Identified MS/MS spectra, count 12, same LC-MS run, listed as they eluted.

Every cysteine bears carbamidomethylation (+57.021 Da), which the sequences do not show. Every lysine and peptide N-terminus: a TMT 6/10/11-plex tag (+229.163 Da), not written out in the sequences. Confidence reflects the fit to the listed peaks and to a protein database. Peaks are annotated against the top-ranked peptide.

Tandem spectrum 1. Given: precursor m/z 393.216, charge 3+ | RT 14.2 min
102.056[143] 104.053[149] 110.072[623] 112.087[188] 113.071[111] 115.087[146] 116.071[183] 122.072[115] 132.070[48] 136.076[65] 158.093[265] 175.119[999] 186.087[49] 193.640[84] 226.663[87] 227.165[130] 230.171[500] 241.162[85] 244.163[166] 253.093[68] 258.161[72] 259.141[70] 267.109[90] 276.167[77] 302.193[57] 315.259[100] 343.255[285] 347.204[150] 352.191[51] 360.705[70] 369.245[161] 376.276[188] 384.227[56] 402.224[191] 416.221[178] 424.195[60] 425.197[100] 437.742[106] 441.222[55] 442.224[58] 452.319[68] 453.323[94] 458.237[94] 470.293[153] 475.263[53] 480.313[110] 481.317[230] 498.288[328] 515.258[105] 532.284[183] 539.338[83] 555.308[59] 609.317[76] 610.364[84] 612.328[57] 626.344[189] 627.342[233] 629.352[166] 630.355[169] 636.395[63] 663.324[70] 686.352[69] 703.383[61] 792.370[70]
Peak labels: y1 = 175.119, y2 = 276.167, y3 = 347.204, y4 = 475.263, y5 = 532.284, y6 = 663.324, y7 = 792.370, b1^2 = 193.640, b2^2 = 258.161, b4 = 703.383, b4^2 = 352.191, b5^2 = 416.221, y1-17 = 158.093, y2-17 = 259.141, y4-17 = 458.237, y5-17 = 515.258, b2-17 = 498.288, b4-17 = 686.352, immonium E = 102.056, immonium M = 104.053, immonium R-17 = 112.087, cleaved tag = 230.171
Proposed peptide: REMGQATR, probability 99%
Explained intensity: 43%; Bond coverage: 7 of 7

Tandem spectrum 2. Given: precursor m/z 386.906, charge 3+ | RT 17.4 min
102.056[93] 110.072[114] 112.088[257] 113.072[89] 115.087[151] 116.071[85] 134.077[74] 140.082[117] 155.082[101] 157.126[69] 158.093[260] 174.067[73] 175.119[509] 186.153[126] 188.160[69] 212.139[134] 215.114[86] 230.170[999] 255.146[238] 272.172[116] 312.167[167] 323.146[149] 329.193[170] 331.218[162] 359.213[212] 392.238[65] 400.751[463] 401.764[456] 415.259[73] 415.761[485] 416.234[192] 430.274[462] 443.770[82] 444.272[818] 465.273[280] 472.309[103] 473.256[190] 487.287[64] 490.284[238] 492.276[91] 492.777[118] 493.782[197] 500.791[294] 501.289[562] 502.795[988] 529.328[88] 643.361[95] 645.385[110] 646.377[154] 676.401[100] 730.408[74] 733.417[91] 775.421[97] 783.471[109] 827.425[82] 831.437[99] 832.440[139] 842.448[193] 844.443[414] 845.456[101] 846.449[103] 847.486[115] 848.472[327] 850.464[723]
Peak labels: y1 = 175.119, y2 = 272.172, y3 = 329.193, y6^2 = 400.751, b1 = 359.213, b2 = 416.234, b3 = 473.256, b4^2 = 415.761, b5^2 = 444.272, y1-17 = 158.093, y2-17 = 255.146, y3-17 = 312.167, y6-17 = 783.471, y6-17^2 = 392.238, a1 = 331.218, GGK internal = 472.309, GGKG internal = 529.328, immonium E = 102.056, immonium R-17 = 112.088, cleaved tag = 230.170
Proposed peptide: EGGKGPR, probability 99%
Explained intensity: 41%; Bond coverage: 6 of 6

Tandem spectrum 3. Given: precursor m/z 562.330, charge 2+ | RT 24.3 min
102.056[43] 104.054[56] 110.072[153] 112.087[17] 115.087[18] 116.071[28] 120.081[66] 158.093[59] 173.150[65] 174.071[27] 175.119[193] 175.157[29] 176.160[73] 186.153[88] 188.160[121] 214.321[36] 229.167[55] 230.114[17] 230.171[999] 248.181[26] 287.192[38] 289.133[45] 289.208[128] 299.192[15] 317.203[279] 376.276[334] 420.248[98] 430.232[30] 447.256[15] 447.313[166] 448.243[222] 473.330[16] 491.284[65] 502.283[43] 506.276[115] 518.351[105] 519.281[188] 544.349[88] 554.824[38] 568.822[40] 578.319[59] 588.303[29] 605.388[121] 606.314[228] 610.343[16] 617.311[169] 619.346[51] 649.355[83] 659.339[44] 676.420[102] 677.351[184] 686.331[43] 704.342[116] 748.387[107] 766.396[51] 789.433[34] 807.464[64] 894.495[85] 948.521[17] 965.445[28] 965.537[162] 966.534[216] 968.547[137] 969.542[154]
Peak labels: y1 = 376.276, y2 = 447.313, y3 = 518.351, y4 = 605.388, y5 = 676.420, y6 = 807.464, b1 = 317.203, b2 = 448.243, b3 = 519.281, b4 = 606.314, b5 = 677.351, b6 = 748.387, b2-18 = 430.232, b4-18 = 588.303, b5-18 = 659.339, a1 = 289.208, a2 = 420.248, a3 = 491.284, a4 = 578.319, a5 = 649.355, ASA internal = 230.114, immonium M = 104.054, cleaved tag = 230.171
Proposed peptide: SMASAAK, probability 90%
Explained intensity: 57%; Bond coverage: 6 of 6
Probable co-eluting peptide: GTNDSLMR (2+), giving y1 = 175.119, b3 = 502.283, y4 = 506.276, b4 = 617.311, b5 = 704.342

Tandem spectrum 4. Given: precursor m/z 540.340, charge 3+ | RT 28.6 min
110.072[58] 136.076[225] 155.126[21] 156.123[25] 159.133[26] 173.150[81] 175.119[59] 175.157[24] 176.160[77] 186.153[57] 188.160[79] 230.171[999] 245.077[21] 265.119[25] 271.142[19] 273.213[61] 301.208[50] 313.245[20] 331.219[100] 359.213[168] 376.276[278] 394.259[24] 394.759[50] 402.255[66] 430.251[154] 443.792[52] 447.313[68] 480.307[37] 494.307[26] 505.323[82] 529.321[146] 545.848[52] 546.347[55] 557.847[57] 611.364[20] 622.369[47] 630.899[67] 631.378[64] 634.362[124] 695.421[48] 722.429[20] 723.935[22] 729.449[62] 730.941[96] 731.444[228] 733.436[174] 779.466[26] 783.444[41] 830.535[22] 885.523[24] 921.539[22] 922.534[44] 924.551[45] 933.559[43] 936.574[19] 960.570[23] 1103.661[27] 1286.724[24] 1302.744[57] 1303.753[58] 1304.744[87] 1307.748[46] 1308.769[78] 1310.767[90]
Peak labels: y1 = 376.276, y2 = 505.323, y3 = 634.362, y4 = 733.436, y5^2 = 545.848, y7^2 = 630.899, b1 = 359.213, b2 = 430.251, b3 = 529.321, b4^2 = 443.792, b6^2 = 557.847, b7^2 = 622.369, a1 = 331.219, a2 = 402.255, cleaved tag = 230.171, y5^2 13C = 546.347
Proposed peptide: EAVKVEEK, probability 99%
Explained intensity: 51%; Bond coverage: 7 of 7

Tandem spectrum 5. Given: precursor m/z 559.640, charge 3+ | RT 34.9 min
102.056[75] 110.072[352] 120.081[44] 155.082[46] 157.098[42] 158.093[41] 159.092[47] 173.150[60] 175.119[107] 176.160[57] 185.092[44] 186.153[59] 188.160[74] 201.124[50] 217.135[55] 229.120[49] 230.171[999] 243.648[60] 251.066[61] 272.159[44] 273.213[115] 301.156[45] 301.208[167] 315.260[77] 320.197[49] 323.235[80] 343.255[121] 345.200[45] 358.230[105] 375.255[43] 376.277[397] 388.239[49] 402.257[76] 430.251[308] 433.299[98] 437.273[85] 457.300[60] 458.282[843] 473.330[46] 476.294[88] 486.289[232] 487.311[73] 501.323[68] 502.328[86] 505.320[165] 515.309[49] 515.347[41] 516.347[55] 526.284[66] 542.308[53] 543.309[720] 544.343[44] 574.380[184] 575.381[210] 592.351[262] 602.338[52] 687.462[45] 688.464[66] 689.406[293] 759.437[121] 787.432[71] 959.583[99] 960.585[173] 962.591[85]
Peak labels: y1 = 376.277, y2 = 505.320, y3 = 592.351, y4 = 689.406, b1 = 301.208, b2 = 358.230, b3 = 486.289, b4 = 543.309, b6 = 787.432, y2-18 = 487.311, b4-17 = 526.284, a1 = 273.213, a6 = 759.437, immonium E = 102.056, immonium F = 120.081, cleaved tag = 230.171
Proposed peptide: AGQGPFSNPSEK, probability 99%
Explained intensity: 46%; Bond coverage: 9 of 11

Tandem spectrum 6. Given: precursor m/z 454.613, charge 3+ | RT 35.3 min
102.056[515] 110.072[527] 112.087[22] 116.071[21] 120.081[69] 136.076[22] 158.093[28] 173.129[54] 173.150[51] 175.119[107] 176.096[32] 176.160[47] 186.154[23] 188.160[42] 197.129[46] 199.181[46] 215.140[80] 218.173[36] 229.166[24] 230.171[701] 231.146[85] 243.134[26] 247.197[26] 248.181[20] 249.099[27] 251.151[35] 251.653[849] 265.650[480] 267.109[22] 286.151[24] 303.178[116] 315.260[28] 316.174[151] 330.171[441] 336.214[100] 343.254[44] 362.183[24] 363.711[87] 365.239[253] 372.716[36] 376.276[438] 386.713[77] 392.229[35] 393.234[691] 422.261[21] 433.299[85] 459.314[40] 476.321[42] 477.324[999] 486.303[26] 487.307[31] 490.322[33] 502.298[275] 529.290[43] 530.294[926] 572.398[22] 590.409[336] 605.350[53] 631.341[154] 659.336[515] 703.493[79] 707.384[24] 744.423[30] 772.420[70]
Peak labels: y1 = 376.276, y2 = 477.324, y3 = 590.409, y4 = 703.493, b1 = 393.234, b2 = 530.294, b2^2 = 265.650, b3 = 659.336, b3^2 = 330.171, b4 = 772.420, b4^2 = 386.713, y2-18 = 459.314, y3-18 = 572.398, a1 = 365.239, a2 = 502.298, a3 = 631.341, a4 = 744.423, IT-18 internal = 197.129, IT internal = 215.140, EL internal = 243.134, HE-18 internal = 249.099, HE internal = 267.109, immonium E = 102.056, immonium H = 110.072, immonium Y = 136.076, cleaved tag = 230.171
Proposed peptide: YHELITK, probability 99%
Explained intensity: 75%; Bond coverage: 6 of 6

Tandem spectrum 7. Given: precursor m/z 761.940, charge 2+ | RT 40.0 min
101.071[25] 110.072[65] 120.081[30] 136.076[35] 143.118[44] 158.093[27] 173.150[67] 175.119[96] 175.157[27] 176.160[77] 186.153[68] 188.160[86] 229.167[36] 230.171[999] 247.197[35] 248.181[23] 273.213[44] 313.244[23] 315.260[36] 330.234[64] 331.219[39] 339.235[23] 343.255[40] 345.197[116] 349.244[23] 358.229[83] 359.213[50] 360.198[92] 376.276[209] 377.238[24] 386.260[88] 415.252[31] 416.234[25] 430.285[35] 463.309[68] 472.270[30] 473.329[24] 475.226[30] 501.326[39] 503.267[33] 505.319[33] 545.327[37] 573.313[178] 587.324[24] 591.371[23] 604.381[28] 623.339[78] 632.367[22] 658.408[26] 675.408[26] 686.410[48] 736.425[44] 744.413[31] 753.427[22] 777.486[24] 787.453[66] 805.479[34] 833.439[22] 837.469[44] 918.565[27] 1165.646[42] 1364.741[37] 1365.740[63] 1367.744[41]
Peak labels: y1 = 376.276, y2 = 463.309, y3 = 623.339, y4 = 736.425, y5 = 837.469, y9 = 1165.646, b1 = 358.229, b2 = 415.252, b3 = 472.270, b5 = 686.410, b6 = 787.453, a1 = 330.234, a5 = 658.408, precursor-17^2 = 753.427, immonium Q = 101.071, cleaved tag = 230.171
Proposed peptide: QGGTLTLCSK, probability 99%
Explained intensity: 47%; Bond coverage: 8 of 9

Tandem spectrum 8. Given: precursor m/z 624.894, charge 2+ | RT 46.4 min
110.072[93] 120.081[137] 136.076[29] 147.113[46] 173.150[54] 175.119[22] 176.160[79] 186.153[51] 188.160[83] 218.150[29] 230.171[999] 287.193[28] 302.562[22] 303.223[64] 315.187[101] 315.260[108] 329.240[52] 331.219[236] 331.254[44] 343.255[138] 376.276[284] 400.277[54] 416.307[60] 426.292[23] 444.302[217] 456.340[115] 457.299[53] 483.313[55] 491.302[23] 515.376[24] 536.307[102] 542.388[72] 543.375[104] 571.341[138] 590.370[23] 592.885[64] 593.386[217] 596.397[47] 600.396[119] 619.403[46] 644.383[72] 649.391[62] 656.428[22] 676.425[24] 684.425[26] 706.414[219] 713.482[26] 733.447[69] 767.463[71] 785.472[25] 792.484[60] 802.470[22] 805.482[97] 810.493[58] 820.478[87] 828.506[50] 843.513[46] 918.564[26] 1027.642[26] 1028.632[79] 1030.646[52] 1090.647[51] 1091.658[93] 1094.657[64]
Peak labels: y1 = 376.276, y2 = 536.307, y3 = 649.391, y4 = 706.414, y5 = 805.482, y6 = 918.564, b1 = 331.219, b2 = 444.302, b3 = 543.375, b4 = 600.396, b5 = 713.482, b2-18 = 426.292, a1 = 303.223, a2 = 416.307, a3 = 515.376, cleaved tag = 230.171
Proposed peptide: TLVGLCK, probability 99%
Explained intensity: 47%; Bond coverage: 6 of 6

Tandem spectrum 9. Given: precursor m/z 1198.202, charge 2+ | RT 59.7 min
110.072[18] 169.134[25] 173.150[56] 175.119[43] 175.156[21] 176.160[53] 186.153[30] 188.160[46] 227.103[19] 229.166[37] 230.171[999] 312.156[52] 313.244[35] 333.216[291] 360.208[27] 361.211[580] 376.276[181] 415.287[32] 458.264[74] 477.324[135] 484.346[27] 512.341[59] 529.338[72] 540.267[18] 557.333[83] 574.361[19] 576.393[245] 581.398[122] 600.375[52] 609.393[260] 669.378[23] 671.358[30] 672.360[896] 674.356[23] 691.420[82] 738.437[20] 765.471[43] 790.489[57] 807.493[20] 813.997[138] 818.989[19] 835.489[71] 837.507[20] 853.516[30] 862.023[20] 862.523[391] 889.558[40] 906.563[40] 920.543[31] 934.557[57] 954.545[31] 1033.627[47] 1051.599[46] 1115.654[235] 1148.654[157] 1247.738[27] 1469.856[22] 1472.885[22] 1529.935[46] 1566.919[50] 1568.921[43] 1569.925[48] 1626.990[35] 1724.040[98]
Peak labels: y1 = 376.276, y2 = 477.324, y3 = 576.393, y4 = 691.420, y5 = 790.489, y6 = 889.558, y8 = 1115.654, y10 = 1529.935, y10^2 = 765.471, y11 = 1626.990, y11^2 = 813.997, y12 = 1724.040, y12^2 = 862.523, b1 = 361.211, b2 = 458.264, b3 = 557.333, b4 = 672.360, y12-18^2 = 853.516, a1 = 333.216, a3 = 529.338, PE internal = 227.103, PVD internal = 312.156, GK internal = 415.287, PGK internal = 512.341, PEVVD internal = 540.267, PPGK internal = 609.393, PGKPE internal = 738.437, PPGKPE internal = 835.489, PGKPEV internal = 837.507, cleaved tag = 230.171
Proposed peptide: MPVDPPGKPEVVDVTK, probability 99%
Explained intensity: 79%; Bond coverage: 13 of 15

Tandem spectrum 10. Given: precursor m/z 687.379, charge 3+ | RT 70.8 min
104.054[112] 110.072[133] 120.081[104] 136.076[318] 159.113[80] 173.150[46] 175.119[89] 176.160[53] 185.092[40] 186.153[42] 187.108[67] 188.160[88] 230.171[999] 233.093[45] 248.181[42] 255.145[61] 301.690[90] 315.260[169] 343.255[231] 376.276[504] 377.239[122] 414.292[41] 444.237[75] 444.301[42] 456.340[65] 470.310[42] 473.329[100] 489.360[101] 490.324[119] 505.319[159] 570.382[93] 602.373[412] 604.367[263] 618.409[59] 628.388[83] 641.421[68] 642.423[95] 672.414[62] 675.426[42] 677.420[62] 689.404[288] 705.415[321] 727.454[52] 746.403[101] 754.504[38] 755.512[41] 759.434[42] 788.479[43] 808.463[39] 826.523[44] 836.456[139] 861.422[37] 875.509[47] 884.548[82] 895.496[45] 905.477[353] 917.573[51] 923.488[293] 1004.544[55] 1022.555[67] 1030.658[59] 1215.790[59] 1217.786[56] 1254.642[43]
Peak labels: y1 = 376.276, y2 = 505.319, y3 = 602.373, y3^2 = 301.690, y4 = 689.404, y5 = 788.479, y6 = 875.509, b1 = 377.239, b2 = 490.324, b3 = 604.367, b4 = 705.415, b5 = 836.456, b6 = 923.488, b7 = 1022.555, b6-18 = 905.477, b7-18 = 1004.544, b9-18 = 1254.642, a4 = 677.420, a5 = 808.463, a6 = 895.496, SV-28 internal = 159.113, SP internal = 185.092, SV internal = 187.108, immonium M = 104.054, immonium F = 120.081, immonium Y = 136.076, cleaved tag = 230.171
Proposed peptide: FLNTMSVYSVSPEK, probability 99%
Explained intensity: 66%; Bond coverage: 13 of 13
Probable co-eluting peptide: TLPSVVLVPLHTTPK (3+), giving b2 = 444.301, y2 = 473.329, b4 = 628.388, y4 = 675.426, b5 = 727.454, b6 = 826.523

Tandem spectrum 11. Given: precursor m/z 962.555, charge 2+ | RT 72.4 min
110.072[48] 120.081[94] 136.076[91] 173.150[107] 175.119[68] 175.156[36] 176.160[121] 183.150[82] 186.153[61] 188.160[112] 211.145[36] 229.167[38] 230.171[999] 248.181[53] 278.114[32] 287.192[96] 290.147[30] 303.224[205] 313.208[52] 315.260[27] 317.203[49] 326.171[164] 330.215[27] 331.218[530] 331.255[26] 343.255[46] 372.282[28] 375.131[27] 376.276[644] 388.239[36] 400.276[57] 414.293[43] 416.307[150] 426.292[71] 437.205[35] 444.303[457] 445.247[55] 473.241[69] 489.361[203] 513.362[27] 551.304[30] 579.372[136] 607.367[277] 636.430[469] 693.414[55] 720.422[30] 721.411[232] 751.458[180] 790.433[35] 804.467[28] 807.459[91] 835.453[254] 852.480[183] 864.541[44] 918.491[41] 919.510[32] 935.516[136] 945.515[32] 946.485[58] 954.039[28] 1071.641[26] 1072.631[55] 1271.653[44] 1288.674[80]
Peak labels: y1 = 376.276, y2 = 489.361, y3 = 636.430, y4 = 751.458, y5 = 864.541, b1 = 331.218, b2 = 444.303, b3 = 607.367, b4 = 721.411, b5 = 835.453, b9 = 1288.674, y7-18 = 1071.641, y7-17 = 1072.631, b2-18 = 426.292, b6-17 = 946.485, b9-17 = 1271.653, a1 = 303.224, a2 = 416.307, a3 = 579.372, a4 = 693.414, a5 = 807.459, precursor-17^2 = 954.039, PI-28 internal = 183.150, PI internal = 211.145, YN internal = 278.114, PID internal = 326.171, PIDF internal = 473.241, immonium F = 120.081, immonium Y = 136.076, cleaved tag = 230.171
Proposed peptide: TLYNNQPIDFLK, probability 99%
Explained intensity: 76%; Bond coverage: 10 of 11

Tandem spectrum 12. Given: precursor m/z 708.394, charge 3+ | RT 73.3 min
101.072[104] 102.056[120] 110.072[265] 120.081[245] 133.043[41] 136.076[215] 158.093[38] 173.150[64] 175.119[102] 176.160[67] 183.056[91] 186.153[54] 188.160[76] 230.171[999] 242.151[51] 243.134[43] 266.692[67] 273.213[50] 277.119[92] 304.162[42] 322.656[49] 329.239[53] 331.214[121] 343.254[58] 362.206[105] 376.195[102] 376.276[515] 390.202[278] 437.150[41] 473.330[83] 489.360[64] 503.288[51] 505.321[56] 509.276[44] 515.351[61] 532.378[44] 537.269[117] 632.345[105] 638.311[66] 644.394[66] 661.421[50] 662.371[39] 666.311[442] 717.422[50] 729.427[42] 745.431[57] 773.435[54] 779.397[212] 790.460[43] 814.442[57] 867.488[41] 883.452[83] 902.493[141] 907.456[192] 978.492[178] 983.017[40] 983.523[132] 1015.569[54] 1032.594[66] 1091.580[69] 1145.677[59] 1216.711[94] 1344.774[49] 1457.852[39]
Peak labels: y1 = 376.276, y2 = 532.378, y2^2 = 266.692, y3 = 661.421, y3^2 = 331.214, y4 = 790.460, y6 = 1032.594, y7 = 1145.677, y8 = 1216.711, y9 = 1344.774, y10 = 1457.852, y10^2 = 729.427, y12^2 = 867.488, b1 = 390.202, b2 = 537.269, b3 = 666.311, b4 = 779.397, b5 = 907.456, b6 = 978.492, b7 = 1091.580, y2-17 = 515.351, y3-17 = 644.394, y4-17 = 773.435, y6-17 = 1015.569, a1 = 362.206, a2 = 509.276, a3 = 638.311, LQ internal = 242.151, EL internal = 243.134, FE internal = 277.119, immonium Q = 101.072, immonium E = 102.056, immonium F = 120.081, immonium C(cam) = 133.043, cleaved tag = 230.171
Proposed peptide: CFELQALLEEERK, probability 99%
Explained intensity: 68%; Bond coverage: 11 of 12

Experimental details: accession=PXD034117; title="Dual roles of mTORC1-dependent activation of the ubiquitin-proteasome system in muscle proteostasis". Sample source (organism): Mus musculus. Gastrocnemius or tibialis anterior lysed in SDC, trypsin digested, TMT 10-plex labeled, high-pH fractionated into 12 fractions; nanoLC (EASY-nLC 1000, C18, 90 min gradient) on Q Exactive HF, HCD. The digestion used trypsin. MS used: Q Exactive HF.